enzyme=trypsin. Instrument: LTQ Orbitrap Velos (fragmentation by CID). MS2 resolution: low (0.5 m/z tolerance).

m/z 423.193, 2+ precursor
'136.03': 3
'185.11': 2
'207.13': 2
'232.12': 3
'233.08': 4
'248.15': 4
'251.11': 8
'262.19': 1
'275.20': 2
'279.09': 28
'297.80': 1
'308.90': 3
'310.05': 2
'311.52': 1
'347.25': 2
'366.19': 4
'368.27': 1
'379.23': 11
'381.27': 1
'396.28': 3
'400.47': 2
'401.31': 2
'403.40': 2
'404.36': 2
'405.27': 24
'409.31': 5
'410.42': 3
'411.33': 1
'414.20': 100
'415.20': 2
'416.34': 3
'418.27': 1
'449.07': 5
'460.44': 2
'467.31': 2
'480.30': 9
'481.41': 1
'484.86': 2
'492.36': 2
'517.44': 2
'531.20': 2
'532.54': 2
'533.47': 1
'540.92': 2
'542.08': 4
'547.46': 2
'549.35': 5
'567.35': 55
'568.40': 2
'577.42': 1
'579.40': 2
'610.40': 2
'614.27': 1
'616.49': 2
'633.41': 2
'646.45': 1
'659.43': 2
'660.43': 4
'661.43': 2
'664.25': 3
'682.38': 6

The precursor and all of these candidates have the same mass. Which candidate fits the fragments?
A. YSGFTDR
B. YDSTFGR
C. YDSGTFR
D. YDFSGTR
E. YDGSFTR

B fits best. Tally of matched b and y ions: 3 for A, 9 for B, 5 for C, 3 for D and 3 for E.

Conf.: secure, 99%
Identified fragments: y2 232.12 | a2 251.11 | b2 279.09 | b3 366.19 | y3 379.23 | precursor-H2O++ 414.20 | y4 480.30 | y4 iso1 481.41 | y5-H2O 549.35 | y5 567.35 | y5 iso1 568.40 | y6-H2O 664.25 | y6 682.38